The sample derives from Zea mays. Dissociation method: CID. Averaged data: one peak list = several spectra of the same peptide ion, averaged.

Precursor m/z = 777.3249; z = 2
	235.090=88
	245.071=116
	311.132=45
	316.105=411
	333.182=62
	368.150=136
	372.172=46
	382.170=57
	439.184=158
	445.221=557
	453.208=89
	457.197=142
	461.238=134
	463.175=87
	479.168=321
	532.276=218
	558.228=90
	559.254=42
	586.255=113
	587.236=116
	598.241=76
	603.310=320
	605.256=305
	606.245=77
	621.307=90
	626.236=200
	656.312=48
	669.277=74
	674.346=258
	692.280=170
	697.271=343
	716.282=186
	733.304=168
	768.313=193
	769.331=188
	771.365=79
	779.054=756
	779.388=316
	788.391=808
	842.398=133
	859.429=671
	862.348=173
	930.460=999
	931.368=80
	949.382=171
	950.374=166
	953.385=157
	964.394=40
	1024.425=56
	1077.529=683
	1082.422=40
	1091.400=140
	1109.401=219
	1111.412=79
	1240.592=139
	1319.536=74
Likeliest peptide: EQQAFEESC(+57.02)PISE
Conf.: 99%
Could also be: none
Theoretical neutral mass: 1552.6352 Da
Share of listed intensity explained: 29%
Bond coverage: 7 of 12
Peak annotations: y2 = 235.090, y4 = 445.221, y5 = 605.256, y6 = 692.280, y8 = 950.374, b4 = 457.197, b6 = 733.304, b7 = 862.348, b8 = 949.382, b9 = 1109.401, b11 = 1319.536, b3-H2O = 368.150, b4-H2O = 439.184, b5-H2O = 586.255, b5-NH3 = 587.236, b6-NH3 = 716.282, b8-H2O = 931.368, b9-H2O = 1091.400, parent-H2O^2 = 768.313